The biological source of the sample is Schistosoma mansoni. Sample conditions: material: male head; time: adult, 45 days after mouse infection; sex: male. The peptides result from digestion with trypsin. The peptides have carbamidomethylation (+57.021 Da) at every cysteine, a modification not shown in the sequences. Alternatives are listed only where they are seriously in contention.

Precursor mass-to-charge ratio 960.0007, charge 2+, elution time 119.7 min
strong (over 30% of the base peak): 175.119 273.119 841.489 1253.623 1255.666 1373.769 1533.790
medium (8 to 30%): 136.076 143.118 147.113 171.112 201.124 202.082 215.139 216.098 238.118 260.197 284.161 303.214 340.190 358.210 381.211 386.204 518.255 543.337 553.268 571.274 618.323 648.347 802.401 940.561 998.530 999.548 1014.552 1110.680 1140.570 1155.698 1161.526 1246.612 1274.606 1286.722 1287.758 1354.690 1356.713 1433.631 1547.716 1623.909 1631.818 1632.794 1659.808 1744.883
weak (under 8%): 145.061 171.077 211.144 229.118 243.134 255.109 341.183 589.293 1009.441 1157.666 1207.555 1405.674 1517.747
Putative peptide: SGAGICSMGVMRPELIIK
Posterior probability: 99%
Formula: C81H143N23O24S3 | Precursor mass error: +1.6 ppm | Bonds covered: 11 of 17 | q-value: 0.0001 | Neutral mass: 1917.987 Da
Ion assignments: 147.113 = y1, 260.197 = y2, 1155.698 = y10, 1286.722 = y11, 1373.769 = y12, 1533.790 = y13, 145.061 = b2, 216.098 = b3, 273.119 = b4, 386.204 = b5, 1207.555 = b12, 1433.631 = b14, 1659.808 = b16, 255.109 = b4-H2O, 358.210 = a5